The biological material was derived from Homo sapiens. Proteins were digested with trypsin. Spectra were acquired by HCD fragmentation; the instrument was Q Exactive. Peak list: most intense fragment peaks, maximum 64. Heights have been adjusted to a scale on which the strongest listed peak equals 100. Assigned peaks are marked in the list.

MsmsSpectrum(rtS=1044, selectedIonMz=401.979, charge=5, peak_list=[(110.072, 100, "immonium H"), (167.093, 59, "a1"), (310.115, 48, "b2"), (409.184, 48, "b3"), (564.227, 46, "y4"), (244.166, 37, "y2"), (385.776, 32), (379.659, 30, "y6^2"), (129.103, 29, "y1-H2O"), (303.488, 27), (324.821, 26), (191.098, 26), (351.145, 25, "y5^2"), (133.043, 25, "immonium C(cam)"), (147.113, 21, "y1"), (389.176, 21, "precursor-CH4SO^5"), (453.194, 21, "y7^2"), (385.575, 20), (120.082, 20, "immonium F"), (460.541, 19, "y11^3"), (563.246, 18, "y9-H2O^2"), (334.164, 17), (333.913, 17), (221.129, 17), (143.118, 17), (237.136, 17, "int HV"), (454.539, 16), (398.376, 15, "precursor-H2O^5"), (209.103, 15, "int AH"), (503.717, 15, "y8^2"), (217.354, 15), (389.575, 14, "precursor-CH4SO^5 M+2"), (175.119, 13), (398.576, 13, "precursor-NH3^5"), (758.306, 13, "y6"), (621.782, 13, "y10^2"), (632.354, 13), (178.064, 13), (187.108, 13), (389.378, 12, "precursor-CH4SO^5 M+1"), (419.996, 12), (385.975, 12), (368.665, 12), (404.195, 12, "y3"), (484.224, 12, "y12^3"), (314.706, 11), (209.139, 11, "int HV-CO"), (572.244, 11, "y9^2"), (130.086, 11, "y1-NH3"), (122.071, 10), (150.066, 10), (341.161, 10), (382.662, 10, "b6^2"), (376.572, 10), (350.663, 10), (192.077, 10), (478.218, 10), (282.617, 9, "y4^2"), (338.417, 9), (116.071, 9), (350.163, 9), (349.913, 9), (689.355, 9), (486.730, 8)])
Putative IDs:
- [+57.0215]-HDVM[+15.9949]AHVHTFGHC[+57.0215]C[+57.0215]PK (possible, 45%)
- H[+57.0215]DVM[+15.9949]AHVHTFGHC[+57.0215]C[+57.0215]PK (unlikely, 20%)
- HD[+57.0215]VM[+15.9949]AHVHTFGHC[+57.0215]C[+57.0215]PK (unlikely, 10%)
Localization is not certain.
Neutral mass: 2004.859 Da